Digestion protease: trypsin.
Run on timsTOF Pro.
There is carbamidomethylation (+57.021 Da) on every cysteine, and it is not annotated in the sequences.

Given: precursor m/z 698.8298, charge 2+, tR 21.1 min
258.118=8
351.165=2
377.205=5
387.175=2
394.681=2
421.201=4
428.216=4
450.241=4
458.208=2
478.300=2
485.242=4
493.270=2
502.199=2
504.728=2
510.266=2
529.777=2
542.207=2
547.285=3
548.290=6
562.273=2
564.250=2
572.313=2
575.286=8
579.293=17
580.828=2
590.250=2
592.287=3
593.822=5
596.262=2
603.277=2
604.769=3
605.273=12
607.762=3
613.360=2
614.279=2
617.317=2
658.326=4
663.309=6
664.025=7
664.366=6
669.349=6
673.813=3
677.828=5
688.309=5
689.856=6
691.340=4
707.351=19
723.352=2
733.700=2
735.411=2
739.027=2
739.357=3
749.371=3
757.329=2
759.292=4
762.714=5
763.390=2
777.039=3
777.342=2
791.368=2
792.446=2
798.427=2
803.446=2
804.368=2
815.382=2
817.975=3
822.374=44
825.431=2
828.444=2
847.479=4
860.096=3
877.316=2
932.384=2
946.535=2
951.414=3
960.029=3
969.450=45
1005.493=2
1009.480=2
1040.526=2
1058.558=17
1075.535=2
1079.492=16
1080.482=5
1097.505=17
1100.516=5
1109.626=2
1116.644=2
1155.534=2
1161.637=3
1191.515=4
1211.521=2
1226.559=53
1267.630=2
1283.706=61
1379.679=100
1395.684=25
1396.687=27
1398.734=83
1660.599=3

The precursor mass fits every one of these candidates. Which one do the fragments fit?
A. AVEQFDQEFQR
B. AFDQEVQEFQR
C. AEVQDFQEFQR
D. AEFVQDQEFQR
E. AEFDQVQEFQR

A fits best. How many b and y ions does each candidate match? 10 for A, 4 for B, 7 for C, 6 for D and 4 for E.

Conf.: almost certain
Ions assigned: 1226.559 (y9), 969.450 (y7), 822.374 (y6), 707.351 (y5), 1097.505 (y8), 579.293 (y4), 1079.492 (y8-18), 605.273 (y9-17^2), 575.286 (b5), 663.309 (y10^2), 1080.482 (y8-17), 450.241 (y3), 428.216 (b4), 604.769 (y9-18^2), 804.368 (y6-18), 562.273 (y4-17)